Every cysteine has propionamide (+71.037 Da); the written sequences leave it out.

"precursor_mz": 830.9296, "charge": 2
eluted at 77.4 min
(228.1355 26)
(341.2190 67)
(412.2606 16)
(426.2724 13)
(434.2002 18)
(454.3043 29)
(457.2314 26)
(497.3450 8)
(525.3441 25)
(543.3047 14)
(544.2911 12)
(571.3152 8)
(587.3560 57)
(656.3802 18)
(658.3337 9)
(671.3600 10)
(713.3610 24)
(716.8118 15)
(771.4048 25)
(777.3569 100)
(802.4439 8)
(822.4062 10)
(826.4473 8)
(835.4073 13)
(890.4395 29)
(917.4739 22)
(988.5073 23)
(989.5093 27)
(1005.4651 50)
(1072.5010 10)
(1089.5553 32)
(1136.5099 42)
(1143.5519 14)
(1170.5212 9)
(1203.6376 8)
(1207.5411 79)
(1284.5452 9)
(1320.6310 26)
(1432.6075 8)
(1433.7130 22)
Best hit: VQLIAMDLPM[+15.9949]VSGDR (almost certain)
PTMs: oxidation on M10; Chemical formula: C70H121N19O23S2; Calculated monoisotopic mass: 1659.8324 Da; Precursor error: +7.4 ppm; Matched intensity: 65%; Bond coverage: 8 of 14; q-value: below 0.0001; Residues the ladder does not order: V1-Q2, P9-V11, S12-R15
Assignments:
228.1355 b2
341.2190 b3
426.2724 internal QLIA
434.2002 y4
454.3043 b4
497.3450 a5
525.3441 b5
656.3802 b6
713.3610 y7-CH4SO
771.4048 b7
777.3569 y7
822.4062 parent-NH3++
826.4473 y8-CH4SO
890.4395 y8
1005.4651 y9
1136.5099 y10
1143.5519 y11-CH4SO
1207.5411 y11
1320.6310 y12
1433.7130 y13
Probably co-isolated: LDLDLTADSQPPVFK (2+), giving b4 457.2314, y5 587.3560, b6 671.3600, y7 802.4439, y8 917.4739, y9 988.5073, y10 1089.5553

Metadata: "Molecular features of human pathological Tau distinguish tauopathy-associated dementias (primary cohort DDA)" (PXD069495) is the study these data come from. The origin of the sample is Homo sapiens. The sample: material: cerebral cortex; clinical group: chronic traumatic encephalopathy; extract: sarkosyl-insoluble fraction. Cleavage enzyme: trypsin. The experiment used timsTOF Pro as its mass spectrometer.